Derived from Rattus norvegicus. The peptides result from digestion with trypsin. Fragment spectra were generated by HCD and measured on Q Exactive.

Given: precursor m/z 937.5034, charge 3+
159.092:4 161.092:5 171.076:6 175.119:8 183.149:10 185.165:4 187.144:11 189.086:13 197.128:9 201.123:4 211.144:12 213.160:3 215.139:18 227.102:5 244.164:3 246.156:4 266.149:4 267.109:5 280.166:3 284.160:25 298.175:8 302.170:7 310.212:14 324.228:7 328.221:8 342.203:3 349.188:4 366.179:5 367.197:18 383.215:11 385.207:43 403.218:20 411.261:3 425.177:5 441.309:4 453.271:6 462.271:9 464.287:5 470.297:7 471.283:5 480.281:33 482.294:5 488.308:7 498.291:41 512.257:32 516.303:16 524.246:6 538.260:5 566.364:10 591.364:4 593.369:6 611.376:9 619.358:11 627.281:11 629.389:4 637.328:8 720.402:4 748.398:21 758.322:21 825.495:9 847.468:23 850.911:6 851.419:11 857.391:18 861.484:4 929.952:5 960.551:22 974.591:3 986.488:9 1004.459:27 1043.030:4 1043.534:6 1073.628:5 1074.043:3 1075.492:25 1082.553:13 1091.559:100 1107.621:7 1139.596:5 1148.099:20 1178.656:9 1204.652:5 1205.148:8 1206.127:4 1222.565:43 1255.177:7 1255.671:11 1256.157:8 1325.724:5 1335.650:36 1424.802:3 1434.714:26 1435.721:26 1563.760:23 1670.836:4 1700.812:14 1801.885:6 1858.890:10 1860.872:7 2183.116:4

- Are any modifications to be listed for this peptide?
  No modifications to list.

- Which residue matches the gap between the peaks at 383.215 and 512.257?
  Peak-to-peak difference 129.042; matches glutamate (E), residue mass 129.043.

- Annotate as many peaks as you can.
  y1	175.119
y2	246.156
y3	383.215
y4	512.257
y5	627.281
y6	758.322
y7	857.391
y8	1004.459
y9	1075.492
y10	1222.565
y11	1335.650
y12	1434.714
y13	1563.760
y14	1700.812
y14^2	850.911
y15	1801.885
y16	1858.890
y16^2	929.952
y17^2	986.488
y18^2	1043.030
y19^2	1091.559
y20^2	1148.099
y21^2	1204.652
y22^2	1255.177
b2	189.086
b3	302.170
b4	403.218
b5	516.303
b6	629.389
y19-18^2	1082.553
y20-17^2	1139.596
b2-18	171.076
b3-18	284.160
b4-18	385.207
b5-18	498.291
b6-18	611.376
a2	161.092
a5	488.308
internal-IP-28	183.149
internal-VI-28	185.165
internal-TL-28	187.144
internal-TL-18	197.128
internal-IP	211.144
internal-VI	213.160
internal-TL	215.139
internal-HE	267.109
internal-LTL-18	310.212
internal-LIP	324.228
internal-LTL	328.221
internal-EVI	342.203
internal-HEV	366.179
internal-GTHE	425.177
internal-LTLI	441.309
internal-PLLGT	482.294
internal-PLLGTH	619.358
y14^2 isotope	851.419
y18^2 isotope	1043.534
y21^2 isotope	1205.148
y22^2 isotope	1255.671
y12 isotope	1435.721

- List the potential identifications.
  STLTLIPLLGTHEVIFAFVMDEHAR
P(correct): 99%

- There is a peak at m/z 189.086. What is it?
  m/z 189.086 is identified as b2, representing the first 2 residues (ST), charge 1+.

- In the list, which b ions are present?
  b2, b3, b4, b5 and b6.

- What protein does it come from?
  Glucagon-like peptide 1 receptor (Glp1r, P32301), residues 352 to 376; number of other genes with the same peptide: 1.

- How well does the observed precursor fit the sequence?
  Against the calculated m/z of 937.5018, the error is +1.7 ppm.